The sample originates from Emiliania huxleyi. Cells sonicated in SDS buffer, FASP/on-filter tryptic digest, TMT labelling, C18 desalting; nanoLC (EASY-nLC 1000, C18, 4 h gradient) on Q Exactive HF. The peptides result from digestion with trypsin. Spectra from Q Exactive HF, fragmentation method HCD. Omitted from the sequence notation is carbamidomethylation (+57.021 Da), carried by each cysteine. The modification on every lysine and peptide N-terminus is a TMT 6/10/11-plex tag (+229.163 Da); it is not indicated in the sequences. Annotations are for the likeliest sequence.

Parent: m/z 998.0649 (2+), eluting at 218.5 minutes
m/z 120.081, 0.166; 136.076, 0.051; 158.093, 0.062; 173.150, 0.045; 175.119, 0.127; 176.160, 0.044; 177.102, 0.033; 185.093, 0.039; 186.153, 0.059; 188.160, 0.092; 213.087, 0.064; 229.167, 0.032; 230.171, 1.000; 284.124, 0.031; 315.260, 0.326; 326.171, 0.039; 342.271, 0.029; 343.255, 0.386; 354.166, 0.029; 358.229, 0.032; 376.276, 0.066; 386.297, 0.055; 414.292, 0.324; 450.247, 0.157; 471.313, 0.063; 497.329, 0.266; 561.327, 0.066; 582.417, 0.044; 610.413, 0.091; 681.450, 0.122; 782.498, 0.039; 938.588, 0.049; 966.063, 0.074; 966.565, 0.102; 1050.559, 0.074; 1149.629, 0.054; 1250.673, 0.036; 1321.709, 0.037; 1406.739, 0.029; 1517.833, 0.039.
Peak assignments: 175.119 is y1 +R | 450.247 is y4 +AGF | 1050.559 is y10 | 1149.629 is y11 +V | 1250.673 is y12 +T | 1321.709 is y13 +A | 343.255 is b1 +I | 414.292 is b2 +A | 561.327 is b3 +M[+15.9949] | 158.093 is y1-NH3 | 1517.833 is y15-CH4SO | 497.329 is b3-CH4SO | 610.413 is b4-CH4SO | 681.450 is b5-CH4SO | 782.498 is b6-CH4SO | 938.588 is b8-CH4SO | 315.260 is a1 | 386.297 is a2 | 966.063 is p-CH4SO^2+ | 120.081 is Imm-F | 230.171 is intact tag | 966.565 is p-CH4SO^2+ iso1
Potential peptides:
#1 IAM[+15.9949]LATVGVLTTEAGFR (confident)
Modified residues: oxidation on M3
Elemental formula: C86[13C]4H152N21[15N]O26S
Calculated mass: 1994.1073 Da
Precursor mass error: +4.0 ppm
Share of listed intensity explained: 82%
Bonds covered: 9 of 16
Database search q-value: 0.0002
Order not fixed by the main ion series: G8-E13, A14-F16